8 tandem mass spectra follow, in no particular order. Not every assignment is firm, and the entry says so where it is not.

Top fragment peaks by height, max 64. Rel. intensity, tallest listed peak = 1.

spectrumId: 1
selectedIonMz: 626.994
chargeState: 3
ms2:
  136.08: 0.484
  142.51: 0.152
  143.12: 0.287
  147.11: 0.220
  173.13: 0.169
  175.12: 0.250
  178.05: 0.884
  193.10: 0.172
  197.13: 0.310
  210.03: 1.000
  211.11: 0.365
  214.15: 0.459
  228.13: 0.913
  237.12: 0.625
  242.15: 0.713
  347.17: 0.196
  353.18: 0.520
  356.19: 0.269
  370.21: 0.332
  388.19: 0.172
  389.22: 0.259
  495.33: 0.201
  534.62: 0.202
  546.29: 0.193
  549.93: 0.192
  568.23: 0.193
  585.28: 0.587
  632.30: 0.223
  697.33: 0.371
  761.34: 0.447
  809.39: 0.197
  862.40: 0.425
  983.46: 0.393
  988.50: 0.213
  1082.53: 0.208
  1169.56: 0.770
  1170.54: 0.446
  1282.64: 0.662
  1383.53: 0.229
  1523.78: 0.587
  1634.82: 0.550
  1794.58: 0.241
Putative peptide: VQQLQISVDQH[+57.0215]GDNLK
Est. probability: 40%
Could also be: VQQLQISVD[+57.0215]QHGDNLK (30%); VQQLQISVDQHGD[+57.0215]NLK (5%)
Annotated peaks (top candidate): {"147.11": "y1", "546.29": "y5", "983.46": "y8", "1082.53": "y9", "1169.56": "y10", "585.28": "y10 2+", "1282.64": "y11", "1523.78": "y13", "228.13": "b2", "356.19": "b3", "697.33": "y12-NH3 2+", "1634.82": "y14-NH3", "211.11": "b2-NH3", "370.21": "internal-QQL"}

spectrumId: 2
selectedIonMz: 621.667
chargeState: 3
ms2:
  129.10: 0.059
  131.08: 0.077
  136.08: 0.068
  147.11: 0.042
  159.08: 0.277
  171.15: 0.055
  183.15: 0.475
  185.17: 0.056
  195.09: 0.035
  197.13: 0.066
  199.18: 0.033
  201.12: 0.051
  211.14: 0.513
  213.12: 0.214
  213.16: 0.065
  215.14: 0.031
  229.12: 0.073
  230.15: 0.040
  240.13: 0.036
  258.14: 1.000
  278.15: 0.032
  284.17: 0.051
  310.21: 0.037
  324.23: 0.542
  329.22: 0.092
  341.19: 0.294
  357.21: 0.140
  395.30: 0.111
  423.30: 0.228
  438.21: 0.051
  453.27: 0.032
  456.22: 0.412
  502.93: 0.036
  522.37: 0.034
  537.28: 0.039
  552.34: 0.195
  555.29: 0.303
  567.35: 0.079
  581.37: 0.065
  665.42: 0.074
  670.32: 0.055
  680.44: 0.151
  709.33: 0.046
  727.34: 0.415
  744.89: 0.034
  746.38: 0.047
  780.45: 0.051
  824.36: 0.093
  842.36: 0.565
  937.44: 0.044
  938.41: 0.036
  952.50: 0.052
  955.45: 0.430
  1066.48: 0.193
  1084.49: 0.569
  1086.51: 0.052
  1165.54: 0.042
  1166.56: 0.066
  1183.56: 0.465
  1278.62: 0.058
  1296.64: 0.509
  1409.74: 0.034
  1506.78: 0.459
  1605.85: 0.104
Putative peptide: unidentified

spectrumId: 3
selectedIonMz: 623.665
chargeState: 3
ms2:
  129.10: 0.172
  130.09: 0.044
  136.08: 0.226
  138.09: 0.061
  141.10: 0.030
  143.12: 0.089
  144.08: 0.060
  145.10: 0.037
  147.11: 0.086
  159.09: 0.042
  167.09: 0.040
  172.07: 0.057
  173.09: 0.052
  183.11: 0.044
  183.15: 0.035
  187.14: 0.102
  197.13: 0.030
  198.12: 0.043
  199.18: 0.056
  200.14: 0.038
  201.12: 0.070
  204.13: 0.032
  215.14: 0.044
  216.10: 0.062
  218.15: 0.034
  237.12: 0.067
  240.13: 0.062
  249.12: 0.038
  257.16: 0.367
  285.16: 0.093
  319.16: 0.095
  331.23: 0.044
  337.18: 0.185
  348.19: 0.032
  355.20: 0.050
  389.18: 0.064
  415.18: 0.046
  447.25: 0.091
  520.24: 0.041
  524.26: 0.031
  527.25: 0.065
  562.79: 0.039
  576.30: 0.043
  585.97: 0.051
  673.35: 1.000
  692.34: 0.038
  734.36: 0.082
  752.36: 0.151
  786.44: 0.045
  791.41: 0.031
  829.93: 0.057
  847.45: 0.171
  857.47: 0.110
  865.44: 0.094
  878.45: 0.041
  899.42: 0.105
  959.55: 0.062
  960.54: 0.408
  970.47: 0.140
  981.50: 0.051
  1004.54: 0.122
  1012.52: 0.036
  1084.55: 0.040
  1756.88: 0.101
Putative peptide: IPAGYYSLFAIPEKD[+57.0215]K
Est. probability: 75%
Annotated peaks: {"147.11": "y1", "319.16": "y2", "447.25": "y3", "576.30": "y4", "673.35": "y5", "337.18": "y5 2+", "786.44": "y6", "857.47": "y7", "1004.54": "y8", "829.93": "y14 2+", "878.45": "y15 2+", "585.97": "y15 3+", "752.36": "b7", "865.44": "b8", "1012.52": "b9", "129.10": "y1-H2O", "130.09": "y1-NH3", "734.36": "b7-H2O", "183.15": "a2", "183.11": "internal-SL-H2O", "201.12": "internal-SL", "348.19": "internal-SLF", "355.20": "internal-PEK", "389.18": "internal-PAGY", "527.25": "internal-YYSL", "136.08": "imm. Y"}

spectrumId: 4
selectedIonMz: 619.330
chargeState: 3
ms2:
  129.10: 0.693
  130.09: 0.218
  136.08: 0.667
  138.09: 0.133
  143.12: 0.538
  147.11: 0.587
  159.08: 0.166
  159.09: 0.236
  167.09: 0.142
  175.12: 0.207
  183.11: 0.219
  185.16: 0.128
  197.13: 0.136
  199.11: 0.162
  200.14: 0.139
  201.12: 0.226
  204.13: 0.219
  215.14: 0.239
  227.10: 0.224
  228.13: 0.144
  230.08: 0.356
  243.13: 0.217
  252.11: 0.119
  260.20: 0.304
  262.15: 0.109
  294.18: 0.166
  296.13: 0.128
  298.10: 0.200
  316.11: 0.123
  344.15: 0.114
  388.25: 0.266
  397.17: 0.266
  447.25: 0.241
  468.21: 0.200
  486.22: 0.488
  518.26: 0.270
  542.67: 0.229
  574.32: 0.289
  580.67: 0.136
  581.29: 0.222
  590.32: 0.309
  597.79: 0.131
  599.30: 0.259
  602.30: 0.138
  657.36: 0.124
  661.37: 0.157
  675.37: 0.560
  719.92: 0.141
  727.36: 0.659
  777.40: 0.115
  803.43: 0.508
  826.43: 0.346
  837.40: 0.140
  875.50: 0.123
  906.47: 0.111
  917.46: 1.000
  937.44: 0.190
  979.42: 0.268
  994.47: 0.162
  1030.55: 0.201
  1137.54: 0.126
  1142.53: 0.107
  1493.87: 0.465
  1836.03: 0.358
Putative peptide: EE[+57.0215]VALQVINGATGEALGK
Est. probability: 35%
Could also be: E[+57.0215]EVALQVINGATGEALGK (30%); [+57.0215]-EEVALQVINGATGEALGK (10%)
Annotated peaks (top candidate): {"147.11": "y1", "204.13": "y2", "388.25": "y4", "574.32": "y6", "675.37": "y7", "803.43": "y9", "917.46": "y10", "1030.55": "y11", "316.11": "b2", "486.22": "b4", "599.30": "b5", "727.36": "b6", "826.43": "b7", "129.10": "y1-H2O", "130.09": "y1-NH3", "657.36": "y7-H2O", "298.10": "b2-H2O", "397.17": "b3-H2O", "468.21": "b4-H2O", "581.29": "b5-H2O", "159.08": "internal-TG", "200.14": "internal-QV-CO", "228.13": "internal-QV"}

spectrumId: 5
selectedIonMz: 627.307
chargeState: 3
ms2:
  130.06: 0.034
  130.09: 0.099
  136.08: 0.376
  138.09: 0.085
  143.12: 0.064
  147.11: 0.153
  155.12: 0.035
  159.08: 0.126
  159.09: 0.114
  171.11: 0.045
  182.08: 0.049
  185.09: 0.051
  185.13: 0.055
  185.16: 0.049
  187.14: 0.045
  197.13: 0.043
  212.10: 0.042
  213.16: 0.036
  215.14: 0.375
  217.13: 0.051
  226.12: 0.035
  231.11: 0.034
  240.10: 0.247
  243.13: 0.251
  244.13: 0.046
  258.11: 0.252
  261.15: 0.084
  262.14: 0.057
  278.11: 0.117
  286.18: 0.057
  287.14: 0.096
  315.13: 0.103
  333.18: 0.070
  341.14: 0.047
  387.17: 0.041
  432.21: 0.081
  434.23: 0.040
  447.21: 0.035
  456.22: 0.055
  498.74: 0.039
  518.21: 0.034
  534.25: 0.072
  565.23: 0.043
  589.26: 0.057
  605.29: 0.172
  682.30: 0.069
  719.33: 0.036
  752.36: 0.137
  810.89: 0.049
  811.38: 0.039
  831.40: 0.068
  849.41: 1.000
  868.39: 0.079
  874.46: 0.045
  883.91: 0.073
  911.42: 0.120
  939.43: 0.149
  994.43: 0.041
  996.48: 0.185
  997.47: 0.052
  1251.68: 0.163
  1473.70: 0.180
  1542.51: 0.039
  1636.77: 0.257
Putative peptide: GINPETKAEAWSFDADK isolated at M+1
Est. probability: 85%
Calculated mass: 1877.8796 Da; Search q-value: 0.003; Order not fixed by the main ion series: N3-E9, S12-D14
Annotated peaks: {"147.11": "y1", "262.14": "y2", "333.18": "y3", "682.30": "y6", "868.39": "y7", "939.43": "y8", "911.42": "y16 2+", "171.11": "b2", "130.09": "y1-NH3", "244.13": "y2-H2O", "143.12": "a2", "159.09": "imm. W"}

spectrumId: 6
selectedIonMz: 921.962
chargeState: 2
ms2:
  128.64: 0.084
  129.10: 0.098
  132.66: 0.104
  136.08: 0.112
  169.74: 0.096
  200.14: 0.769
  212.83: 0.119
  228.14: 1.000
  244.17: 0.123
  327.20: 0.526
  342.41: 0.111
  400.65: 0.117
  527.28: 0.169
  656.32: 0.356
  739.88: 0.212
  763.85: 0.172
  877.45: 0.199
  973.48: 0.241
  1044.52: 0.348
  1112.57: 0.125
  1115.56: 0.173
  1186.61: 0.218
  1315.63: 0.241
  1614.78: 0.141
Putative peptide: NLVIM[+15.9949]GQDIAEYGGAFK isolated at M+1
Est. probability: 45%
Annotated peaks: {"1614.78": "y15", "228.14": "b2", "327.20": "b3", "129.10": "y1-H2O", "200.14": "a2", "136.08": "imm. Y"}

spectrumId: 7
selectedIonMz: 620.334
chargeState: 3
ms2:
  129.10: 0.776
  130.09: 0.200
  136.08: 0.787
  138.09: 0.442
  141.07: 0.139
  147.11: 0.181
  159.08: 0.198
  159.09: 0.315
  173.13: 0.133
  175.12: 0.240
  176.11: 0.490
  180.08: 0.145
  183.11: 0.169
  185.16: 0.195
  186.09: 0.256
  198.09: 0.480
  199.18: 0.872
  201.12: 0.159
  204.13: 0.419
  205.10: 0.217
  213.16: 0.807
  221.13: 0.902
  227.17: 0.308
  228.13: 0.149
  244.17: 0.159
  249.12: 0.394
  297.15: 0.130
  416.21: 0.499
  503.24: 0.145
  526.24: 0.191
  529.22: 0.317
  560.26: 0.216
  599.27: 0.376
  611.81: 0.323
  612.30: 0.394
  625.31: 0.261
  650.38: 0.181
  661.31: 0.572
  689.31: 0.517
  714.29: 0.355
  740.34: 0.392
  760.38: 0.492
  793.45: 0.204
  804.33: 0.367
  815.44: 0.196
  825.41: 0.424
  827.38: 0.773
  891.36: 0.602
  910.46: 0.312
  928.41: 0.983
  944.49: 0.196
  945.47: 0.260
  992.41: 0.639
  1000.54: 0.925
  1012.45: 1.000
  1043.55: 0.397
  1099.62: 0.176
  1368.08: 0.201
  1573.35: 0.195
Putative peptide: RGLGITVSSEVVTGSPD[+57.0215]K
Est. probability: 40%
Annotated peaks: {"147.11": "y1", "416.21": "y3", "503.24": "y4", "560.26": "y5", "661.31": "y6", "760.38": "y7", "1000.54": "b10", "129.10": "y1-H2O", "130.09": "y1-NH3"}

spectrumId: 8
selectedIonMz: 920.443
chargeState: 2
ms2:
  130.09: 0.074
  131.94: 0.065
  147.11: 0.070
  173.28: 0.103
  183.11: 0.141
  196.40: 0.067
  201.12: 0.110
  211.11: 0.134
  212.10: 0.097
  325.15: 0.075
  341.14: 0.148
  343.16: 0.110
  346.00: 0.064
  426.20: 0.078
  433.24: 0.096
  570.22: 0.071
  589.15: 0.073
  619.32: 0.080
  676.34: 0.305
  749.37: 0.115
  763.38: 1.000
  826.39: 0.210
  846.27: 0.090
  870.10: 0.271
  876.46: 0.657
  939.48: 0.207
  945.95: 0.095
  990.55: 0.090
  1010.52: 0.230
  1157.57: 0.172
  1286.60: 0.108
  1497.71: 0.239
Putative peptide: EVNPNEFALD[+57.0215]GSYSLK
Est. probability: 35%
Annotated peaks: {"147.11": "y1", "826.39": "y7", "939.48": "y8", "1010.52": "y9", "1157.57": "y10", "1286.60": "y11", "1497.71": "y13", "749.37": "y13 2+", "343.16": "b3", "130.09": "y1-NH3", "211.11": "b2-H2O", "325.15": "b3-H2O", "201.12": "a2", "341.14": "internal-PNE"}

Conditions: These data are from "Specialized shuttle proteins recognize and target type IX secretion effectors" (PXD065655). The sample under study is from Flavobacterium johnsoniae. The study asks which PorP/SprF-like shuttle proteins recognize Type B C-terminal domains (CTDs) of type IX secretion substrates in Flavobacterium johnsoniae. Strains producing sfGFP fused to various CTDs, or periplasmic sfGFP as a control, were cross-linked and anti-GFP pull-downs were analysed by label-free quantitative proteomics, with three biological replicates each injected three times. The proteins were cleaved with trypsin. Which instrument? Q Exactive Plus. Fragments with a clear isotope pattern were recalculated as singly charged ions.